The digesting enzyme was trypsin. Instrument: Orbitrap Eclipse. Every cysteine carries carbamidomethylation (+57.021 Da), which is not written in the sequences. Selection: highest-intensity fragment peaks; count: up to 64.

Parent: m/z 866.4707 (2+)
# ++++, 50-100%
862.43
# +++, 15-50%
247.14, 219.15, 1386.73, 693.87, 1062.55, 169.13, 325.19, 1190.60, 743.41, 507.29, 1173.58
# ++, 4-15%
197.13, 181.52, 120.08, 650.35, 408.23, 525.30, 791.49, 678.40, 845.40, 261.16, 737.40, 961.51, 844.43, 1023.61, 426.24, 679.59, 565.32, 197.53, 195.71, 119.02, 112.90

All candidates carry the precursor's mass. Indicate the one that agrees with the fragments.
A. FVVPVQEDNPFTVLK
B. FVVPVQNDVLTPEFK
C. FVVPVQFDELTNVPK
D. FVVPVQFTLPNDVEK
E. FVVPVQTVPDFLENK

E (FVVPVQTVPDFLENK). Ion matches (b and y): 6 for A, 6 for B, 6 for C, 6 for D and 10 for E.

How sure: secure
Marked peaks: {"261.16": "y2", "650.35": "y5", "862.43": "y7", "961.51": "y8", "1062.55": "y9", "1190.60": "y10", "1386.73": "y12", "693.87": "y12(2+)", "743.41": "y13(2+)", "247.14": "b2", "844.43": "y7-18", "845.40": "y7-17", "1173.58": "y10-17", "219.15": "a2", "169.13": "int. VP-28", "197.13": "int. VP", "325.19": "int. PVQ", "525.30": "int. PVQTV", "120.08": "imm(F)"}